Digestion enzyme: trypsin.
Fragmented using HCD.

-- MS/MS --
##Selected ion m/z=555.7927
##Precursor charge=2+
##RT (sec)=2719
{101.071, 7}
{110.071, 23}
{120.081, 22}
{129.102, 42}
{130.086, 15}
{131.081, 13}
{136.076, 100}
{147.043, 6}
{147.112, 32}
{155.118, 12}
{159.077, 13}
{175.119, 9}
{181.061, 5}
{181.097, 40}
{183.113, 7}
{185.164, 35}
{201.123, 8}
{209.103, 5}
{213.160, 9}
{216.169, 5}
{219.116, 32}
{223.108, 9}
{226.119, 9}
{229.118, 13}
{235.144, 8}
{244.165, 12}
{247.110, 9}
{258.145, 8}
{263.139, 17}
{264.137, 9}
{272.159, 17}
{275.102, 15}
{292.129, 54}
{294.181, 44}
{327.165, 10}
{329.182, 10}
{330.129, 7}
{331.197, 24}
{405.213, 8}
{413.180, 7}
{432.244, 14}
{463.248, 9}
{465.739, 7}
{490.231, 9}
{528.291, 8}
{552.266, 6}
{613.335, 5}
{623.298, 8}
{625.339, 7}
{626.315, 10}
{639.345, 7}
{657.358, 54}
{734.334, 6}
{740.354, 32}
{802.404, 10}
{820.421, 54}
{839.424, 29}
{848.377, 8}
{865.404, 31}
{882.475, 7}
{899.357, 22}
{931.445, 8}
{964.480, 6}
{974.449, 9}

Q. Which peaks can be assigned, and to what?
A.
* 101.071 = imm. Q
* 129.102 = y1-H2O
* 130.086 = y1-NH3
* 131.081 = a2
* 136.076 = imm. Y
* 147.112 = y1
* 159.077 = b2
* 244.165 = a3
* 258.145 = y2-NH3
* 272.159 = b3
* 463.248 = y4
* 626.315 = y5
* 740.354 = y6
* 839.424 = y7
* 964.480 = b9

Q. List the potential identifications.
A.
- SAIVNYSTQK | 99%

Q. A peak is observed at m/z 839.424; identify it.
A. The signal at m/z 839.424 is annotated y7: the last 7 residues (VNYSTQK), charge 1+.

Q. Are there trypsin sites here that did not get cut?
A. No.